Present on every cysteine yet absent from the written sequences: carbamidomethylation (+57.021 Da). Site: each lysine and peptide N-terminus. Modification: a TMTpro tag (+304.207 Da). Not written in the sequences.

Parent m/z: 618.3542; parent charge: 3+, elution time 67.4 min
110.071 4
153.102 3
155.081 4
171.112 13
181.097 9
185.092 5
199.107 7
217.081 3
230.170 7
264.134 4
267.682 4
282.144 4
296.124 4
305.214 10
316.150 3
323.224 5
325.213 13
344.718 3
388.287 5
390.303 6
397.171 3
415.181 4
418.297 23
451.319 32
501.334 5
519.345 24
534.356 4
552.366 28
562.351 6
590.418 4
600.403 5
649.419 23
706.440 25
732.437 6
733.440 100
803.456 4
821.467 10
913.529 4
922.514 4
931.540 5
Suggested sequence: ITVDPTTDGPTK (confidence 0.99)
Chemical formula: C69[13C]14H139N15[15N]4O27
Calculated mass: 1852.0439 Da
Precursor mass error: -1.7 ppm
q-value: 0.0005
Protein: Collagen alpha-1(XII) chain (COL12A1, Q99715)
Residues: 57-68
Precursor neutral mass: 1852.041 Da
Stretches of unproven order: V3-D4, P5-T6
Fragment assignments: 451.319 y1, 552.366 y2, 649.419 y3, 325.213 y3^2, 706.440 y4, 821.467 y5, 922.514 y6, 418.297 b1, 519.345 b2, 733.440 b4, 931.540 b6, 534.356 y2-H2O, 267.682 y2-H2O^2, 344.718 y4-H2O^2, 803.456 y5-H2O, 501.334 b2-H2O, 600.403 b3-H2O, 913.529 b6-H2O, 390.303 a1, 590.418 a3, 155.081 internal-GP, 171.112 internal-PT-CO, 181.097 internal-PT-H2O, 199.107 internal-PT, 217.081 internal-TD, 316.150 internal-TVD, 415.181 internal-DPTT, 305.214 tag ion

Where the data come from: The specimen is from Homo sapiens. Protease: trypsin. Which instrument and fragmentation? Orbitrap Exploris 480 and HCD.